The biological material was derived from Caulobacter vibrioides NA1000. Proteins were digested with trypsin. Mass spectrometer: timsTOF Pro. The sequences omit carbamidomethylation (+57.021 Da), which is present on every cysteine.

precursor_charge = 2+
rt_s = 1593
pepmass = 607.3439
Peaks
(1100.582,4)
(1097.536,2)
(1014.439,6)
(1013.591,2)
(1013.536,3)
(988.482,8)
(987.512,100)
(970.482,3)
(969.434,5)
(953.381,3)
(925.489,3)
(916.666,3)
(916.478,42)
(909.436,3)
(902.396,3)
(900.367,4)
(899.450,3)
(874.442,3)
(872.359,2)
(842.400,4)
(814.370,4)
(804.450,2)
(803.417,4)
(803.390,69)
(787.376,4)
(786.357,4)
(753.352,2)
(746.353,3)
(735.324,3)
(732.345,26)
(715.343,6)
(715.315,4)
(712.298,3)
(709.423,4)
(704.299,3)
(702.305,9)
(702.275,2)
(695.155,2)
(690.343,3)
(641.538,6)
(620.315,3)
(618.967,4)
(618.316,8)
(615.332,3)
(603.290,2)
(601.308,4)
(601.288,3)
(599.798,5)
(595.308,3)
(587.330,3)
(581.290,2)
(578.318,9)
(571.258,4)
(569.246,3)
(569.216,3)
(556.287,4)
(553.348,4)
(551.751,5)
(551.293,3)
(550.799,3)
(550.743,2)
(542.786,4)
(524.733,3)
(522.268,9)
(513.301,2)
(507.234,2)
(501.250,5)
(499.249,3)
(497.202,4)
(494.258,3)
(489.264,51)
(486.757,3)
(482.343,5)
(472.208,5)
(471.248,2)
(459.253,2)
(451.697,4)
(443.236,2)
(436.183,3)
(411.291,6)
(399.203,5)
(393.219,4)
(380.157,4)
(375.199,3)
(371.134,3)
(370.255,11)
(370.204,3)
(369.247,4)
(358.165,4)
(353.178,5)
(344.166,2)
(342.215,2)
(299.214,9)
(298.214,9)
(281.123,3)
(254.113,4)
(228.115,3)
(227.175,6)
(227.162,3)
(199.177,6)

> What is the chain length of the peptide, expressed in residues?
Its length is 12 residues.

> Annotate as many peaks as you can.
- 489.264: y5
- 618.316: y6
- 732.345: y7
- 803.390: y8
- 916.478: y9
- 987.512: y10
- 494.258: y10++
- 1100.582: y11
- 550.799: y11++
- 227.175: b2
- 298.214: b3
- 411.291: b4
- 482.343: b5
- 471.248: y5-H2O
- 601.288: y6-NH3
- 715.315: y7-NH3
- 358.165: y7-NH3++
- 786.357: y8-NH3
- 899.450: y9-NH3
- 970.482: y10-NH3
- 804.450: b8-H2O
- 199.177: a2
- 369.247: internal-IALA

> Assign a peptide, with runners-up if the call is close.
LIALANEPSSAK (confident)

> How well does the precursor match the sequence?
The m/z should be 607.3430 in theory, so the error is +1.5 ppm.

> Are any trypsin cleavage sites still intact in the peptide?
None were missed.

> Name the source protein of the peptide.
DUF2336 domain-containing protein (CCNA_02720, A0A0H3CBC6), residues 8 to 19.

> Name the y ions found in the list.
y5, y6, y7, y8, y9, y10 and y11.